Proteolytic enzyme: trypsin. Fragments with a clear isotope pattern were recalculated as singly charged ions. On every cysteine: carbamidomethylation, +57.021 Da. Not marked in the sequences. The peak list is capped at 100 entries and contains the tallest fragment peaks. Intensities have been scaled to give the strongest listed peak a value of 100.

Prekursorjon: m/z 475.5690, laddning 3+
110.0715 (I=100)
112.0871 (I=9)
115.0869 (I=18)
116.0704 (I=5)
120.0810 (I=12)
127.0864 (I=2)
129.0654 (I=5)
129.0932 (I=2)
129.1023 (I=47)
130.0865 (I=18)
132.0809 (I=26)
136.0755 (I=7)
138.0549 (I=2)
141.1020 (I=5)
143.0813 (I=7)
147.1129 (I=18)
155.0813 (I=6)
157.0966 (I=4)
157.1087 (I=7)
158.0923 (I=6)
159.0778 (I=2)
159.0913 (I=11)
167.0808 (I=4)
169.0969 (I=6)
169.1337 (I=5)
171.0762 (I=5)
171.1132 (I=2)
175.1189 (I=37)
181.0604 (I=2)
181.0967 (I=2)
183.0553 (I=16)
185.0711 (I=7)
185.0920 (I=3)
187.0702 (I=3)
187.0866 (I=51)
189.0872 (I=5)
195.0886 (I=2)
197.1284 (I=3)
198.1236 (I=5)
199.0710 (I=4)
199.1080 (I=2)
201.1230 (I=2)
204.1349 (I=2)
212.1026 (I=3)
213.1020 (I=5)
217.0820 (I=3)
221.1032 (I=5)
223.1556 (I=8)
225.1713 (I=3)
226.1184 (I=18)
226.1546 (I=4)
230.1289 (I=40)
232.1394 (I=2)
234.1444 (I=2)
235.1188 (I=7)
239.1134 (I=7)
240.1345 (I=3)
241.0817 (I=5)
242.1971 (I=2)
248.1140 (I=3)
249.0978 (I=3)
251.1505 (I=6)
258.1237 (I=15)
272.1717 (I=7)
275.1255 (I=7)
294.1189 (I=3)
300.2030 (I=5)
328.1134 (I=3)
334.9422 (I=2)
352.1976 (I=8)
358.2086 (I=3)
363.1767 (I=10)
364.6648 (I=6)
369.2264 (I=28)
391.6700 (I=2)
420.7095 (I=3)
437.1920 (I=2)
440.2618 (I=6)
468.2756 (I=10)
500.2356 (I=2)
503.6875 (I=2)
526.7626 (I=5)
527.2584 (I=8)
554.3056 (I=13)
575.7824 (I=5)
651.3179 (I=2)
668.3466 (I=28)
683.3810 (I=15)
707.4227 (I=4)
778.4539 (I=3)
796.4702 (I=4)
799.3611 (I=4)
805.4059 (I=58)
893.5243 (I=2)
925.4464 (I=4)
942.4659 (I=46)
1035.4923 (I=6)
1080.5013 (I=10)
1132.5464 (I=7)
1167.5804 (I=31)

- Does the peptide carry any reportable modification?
  No, none to report.

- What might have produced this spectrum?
  AWPQHHNNAPPR (99%)

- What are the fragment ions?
  175.12 [y1] | 272.17 [y2] | 369.23 [y3] | 440.26 [y4] | 554.31 [y5] | 668.35 [y6] | 805.41 [y7] | 942.47 [y8] | 1167.58 [y10] | 258.12 [b2] | 157.11 [y1-18] | 158.09 [y1-17] | 352.20 [y3-17] | 651.32 [y6-17] | 925.45 [y8-17] | 575.78 [y10-17^2] | 230.13 [a2] | 141.10 [int AP-28] | 169.10 [int AP] | 198.12 [int PQ-28] | 226.12 [int PQ] | 275.13 [int HH] | 363.18 [int PQH] | 437.19 [int HNNA] | 500.24 [int PQHH] | 110.07 [Imm-H] | 112.09 [Imm-R-17] | 159.09 [Imm-W]